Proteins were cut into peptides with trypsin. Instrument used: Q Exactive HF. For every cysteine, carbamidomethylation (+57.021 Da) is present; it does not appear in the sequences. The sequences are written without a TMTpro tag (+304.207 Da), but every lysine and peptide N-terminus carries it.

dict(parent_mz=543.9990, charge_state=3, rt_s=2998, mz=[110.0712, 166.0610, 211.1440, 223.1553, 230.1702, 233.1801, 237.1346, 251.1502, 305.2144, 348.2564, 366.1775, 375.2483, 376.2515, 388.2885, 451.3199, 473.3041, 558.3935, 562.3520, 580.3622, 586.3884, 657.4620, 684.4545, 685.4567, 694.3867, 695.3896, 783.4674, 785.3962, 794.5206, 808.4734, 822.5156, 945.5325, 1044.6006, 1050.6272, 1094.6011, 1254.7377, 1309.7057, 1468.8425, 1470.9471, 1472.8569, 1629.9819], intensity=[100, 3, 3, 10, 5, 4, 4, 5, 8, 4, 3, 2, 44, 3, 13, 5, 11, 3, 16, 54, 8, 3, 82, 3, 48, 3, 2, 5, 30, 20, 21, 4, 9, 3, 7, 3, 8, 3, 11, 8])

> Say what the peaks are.
451.3199 [y1] | 580.3622 [y2] | 695.3896 [y3] | 808.4734 [y4] | 945.5325 [y5] | 1044.6006 [y6] | 1254.7377 [y8] | 376.2515 [b1] | 473.3041 [b2] | 586.3884 [b3] | 685.4567 [b4] | 822.5156 [b5] | 1050.6272 [b7] | 562.3520 [y2-H2O] | 348.2564 [a1] | 558.3935 [a3] | 657.4620 [a4] | 794.5206 [a5] | 1629.9819 [p] | 211.1440 [internal PI] | 223.1553 [internal HI-CO] | 237.1346 [internal VH] | 251.1502 [internal HI] | 366.1775 [internal HID] | 110.0712 [imm(H)] | 305.2144 [whole tag]

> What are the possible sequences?
APIVHIDEK
Assignment confidence: near certain

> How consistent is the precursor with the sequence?
Against the calculated m/z of 543.9988, the error is +0.3 ppm.